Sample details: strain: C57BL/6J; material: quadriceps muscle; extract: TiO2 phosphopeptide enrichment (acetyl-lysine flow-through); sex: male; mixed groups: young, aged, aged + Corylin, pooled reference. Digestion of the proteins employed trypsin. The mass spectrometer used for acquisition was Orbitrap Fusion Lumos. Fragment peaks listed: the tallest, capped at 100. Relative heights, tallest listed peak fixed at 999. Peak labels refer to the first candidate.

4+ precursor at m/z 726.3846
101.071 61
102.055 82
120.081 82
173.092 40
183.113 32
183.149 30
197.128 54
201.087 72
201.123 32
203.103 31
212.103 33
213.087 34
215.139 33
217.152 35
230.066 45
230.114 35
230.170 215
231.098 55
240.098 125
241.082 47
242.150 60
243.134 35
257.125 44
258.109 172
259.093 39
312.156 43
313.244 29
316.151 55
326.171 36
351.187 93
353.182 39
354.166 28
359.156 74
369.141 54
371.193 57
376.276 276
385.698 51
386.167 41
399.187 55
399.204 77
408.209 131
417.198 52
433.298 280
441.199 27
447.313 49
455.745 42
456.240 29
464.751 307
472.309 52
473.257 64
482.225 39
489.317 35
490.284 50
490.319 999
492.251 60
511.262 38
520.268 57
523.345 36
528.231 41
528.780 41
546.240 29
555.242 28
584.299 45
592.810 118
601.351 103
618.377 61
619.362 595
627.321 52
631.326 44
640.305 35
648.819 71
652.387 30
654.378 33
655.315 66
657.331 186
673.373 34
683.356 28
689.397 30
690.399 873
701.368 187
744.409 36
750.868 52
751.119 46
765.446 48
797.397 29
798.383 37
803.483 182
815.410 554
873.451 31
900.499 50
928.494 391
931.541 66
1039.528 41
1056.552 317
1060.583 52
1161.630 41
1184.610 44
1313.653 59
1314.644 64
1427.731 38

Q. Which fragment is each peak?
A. y3 = 490.319 | y5 = 690.399 | y4 = 619.362 | b4 = 815.410 | b5 = 928.494 | b6 = 1056.552 | b5^2 = 464.751 | y2 = 433.298 | y1 = 376.276 | tag ion = 230.170 | b3 = 701.368 | b8^2 = 657.331 | y6 = 803.483 | int(QE) = 258.109 | b4^2 = 408.209 | int(QE-H2O) = 240.098 | b7^2 = 592.810 | y4-H2O = 601.351 | b3^2 = 351.187 | imm E = 102.055 | b4-H2O^2 = 399.204 | int(TEQ) = 359.156 | int(AE) = 201.087 | b8-NH3^2 = 648.819 | y7 = 931.541 | b2 = 473.257 | imm Q = 101.071 | int(LQ) = 242.150 | b8 = 1313.653 | int(QEI) = 371.193 | b6-NH3^2 = 520.268 | int(TE) = 231.098 | int(ISD) = 316.151 | int(LT-H2O) = 197.128 | y3-H2O = 472.309 | y8 = 1060.583 | int(SDLT) = 417.198 | a5 = 900.499 | b7-NH3^2 = 584.299 | b7 = 1184.610 | int(QQ) = 257.125 | b5-H2O^2 = 455.745 | b6^2 = 528.780 | b6-NH3 = 1039.528 | int(QQE) = 386.167 | y9 = 1161.630 | int(AE-CO) = 173.092 | int(QEI-H2O) = 353.182 | b4-NH3 = 798.383 | y2^2 = 217.152 | int(QE-CO) = 230.114 | int(EI) = 243.134 | a3 = 673.373 | int(TE-H2O) = 213.087 | int(LT) = 215.139 | int(IS) = 201.123 | int(IS-H2O) = 183.113 | int(TE-CO) = 203.103 | b4-H2O = 797.397 | b5-NH3^2 = 456.240 | b3-H2O = 683.356

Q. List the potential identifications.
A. [TMT6plex]-ENK[Succinyl]NLQQEISDLTEQIAEGGK[TMT6plex], 90%

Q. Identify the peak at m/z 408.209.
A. Peak m/z 408.209 -> b4^2: the first 4 residues (ENKN), charge 2+.

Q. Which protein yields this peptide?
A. Myosin-2 (Myh2, G3UW82), residues 1508 to 1528 (other genes whose proteins hold it: 3).

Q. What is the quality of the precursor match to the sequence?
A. With a calculated m/z of 726.3816, the error comes to +4.1 ppm.

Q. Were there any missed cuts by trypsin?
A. No.